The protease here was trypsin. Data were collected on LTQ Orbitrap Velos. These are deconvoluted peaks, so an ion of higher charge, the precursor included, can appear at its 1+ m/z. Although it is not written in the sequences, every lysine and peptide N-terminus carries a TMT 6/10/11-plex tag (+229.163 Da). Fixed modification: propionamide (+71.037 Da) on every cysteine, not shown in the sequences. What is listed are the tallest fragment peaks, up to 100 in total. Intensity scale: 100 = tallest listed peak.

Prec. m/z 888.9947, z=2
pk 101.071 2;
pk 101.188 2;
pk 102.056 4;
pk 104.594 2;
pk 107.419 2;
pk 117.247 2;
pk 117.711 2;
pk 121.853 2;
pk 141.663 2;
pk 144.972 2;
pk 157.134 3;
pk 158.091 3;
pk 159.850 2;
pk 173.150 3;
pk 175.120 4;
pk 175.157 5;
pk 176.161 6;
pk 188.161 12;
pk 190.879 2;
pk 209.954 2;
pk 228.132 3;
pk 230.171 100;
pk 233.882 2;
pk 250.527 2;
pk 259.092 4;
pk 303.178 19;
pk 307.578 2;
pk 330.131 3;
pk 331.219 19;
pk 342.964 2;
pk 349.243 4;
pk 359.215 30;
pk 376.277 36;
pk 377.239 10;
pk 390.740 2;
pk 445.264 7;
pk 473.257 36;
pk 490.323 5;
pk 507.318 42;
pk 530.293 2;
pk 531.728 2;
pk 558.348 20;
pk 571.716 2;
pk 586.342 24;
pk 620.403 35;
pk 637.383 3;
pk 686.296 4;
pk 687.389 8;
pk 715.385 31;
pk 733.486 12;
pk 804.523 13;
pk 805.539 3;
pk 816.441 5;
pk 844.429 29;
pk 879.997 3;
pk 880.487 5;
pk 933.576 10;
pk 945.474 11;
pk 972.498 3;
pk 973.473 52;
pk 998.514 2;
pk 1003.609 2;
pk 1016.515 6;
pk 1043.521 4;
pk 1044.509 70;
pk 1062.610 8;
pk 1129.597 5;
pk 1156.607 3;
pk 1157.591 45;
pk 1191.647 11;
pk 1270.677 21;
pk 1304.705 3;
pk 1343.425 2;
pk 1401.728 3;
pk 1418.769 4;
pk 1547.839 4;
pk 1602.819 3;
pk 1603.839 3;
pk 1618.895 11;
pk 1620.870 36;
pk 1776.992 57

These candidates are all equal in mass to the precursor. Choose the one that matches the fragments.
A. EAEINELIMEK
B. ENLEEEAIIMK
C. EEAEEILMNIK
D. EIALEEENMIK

The peptide is ENLEEEAIIMK (B).

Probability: 99%
Peak assignments: E immonium at 102.056, whole tag at 230.171, internal EE at 259.092, internal EEA at 330.131, a1 at 331.219, b1 at 359.215, y1 at 376.277, a2 at 445.264, b2 at 473.257, y2 at 507.318, a3 at 558.348, b3 at 586.342, y3 at 620.403, a4 at 687.389, b4 at 715.385, y4 at 733.486, y5 at 804.523, b5 at 844.429, prec-18^2 at 879.997, prec-17^2 at 880.487, y6 at 933.576, a6 at 945.474, b6 at 973.473, a7 at 1016.515, b7 at 1044.509, y7 at 1062.610, a8 at 1129.597, b8 at 1157.591, y8 at 1191.647, b9 at 1270.677, b10 at 1401.728, y10 at 1418.769, prec at 1776.992